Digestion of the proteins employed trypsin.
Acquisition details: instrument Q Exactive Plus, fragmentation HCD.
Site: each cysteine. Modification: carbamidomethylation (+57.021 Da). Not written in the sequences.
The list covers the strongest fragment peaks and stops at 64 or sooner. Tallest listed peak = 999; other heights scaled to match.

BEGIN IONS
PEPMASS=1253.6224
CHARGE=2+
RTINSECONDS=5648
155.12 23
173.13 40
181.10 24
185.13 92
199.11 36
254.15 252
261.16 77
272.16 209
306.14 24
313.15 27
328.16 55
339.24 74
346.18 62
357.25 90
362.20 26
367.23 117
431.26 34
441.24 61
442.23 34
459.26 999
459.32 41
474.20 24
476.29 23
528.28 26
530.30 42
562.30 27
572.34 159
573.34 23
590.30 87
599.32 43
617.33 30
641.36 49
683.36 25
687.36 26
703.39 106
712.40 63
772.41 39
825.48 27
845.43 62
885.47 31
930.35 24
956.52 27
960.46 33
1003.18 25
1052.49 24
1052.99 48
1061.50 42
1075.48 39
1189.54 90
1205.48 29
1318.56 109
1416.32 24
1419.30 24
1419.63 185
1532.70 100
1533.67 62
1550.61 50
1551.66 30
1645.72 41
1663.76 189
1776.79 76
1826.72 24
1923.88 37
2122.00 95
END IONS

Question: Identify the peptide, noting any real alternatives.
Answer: IASIPTFLMLTENDDSADIPTNK 99%

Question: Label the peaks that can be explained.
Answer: internal PT-H2O 181.10, b2 185.13, internal PT 199.11, b3-H2O 254.15, y2 261.16, b3 272.16, internal PTF-H2O 328.16, internal PTF 346.18, y3 362.20, b4-H2O 367.23, y4-H2O 441.24, y4-NH3 442.23, y4 459.26, y5 572.34, internal PTFLM 590.30, y6 687.36, internal PTFLML 703.39, b7-H2O 712.40, b8-H2O 825.48, y8 845.43, b9-H2O 956.52, y9 960.46, y19-H2O^2 1052.49, y19-NH3^2 1052.99, y19^2 1061.50, y10 1075.48, y11 1189.54, y12 1318.56, y13 1419.63, y14 1532.70, y15-H2O 1645.72, y15 1663.76, y17 1923.88, y19 2122.00

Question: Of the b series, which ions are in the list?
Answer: b2 and b3.

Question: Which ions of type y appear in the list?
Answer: y2, y3, y4, y5, y6, y8, y9, y10, y11, y12, y13, y14, y15, y17 and y19.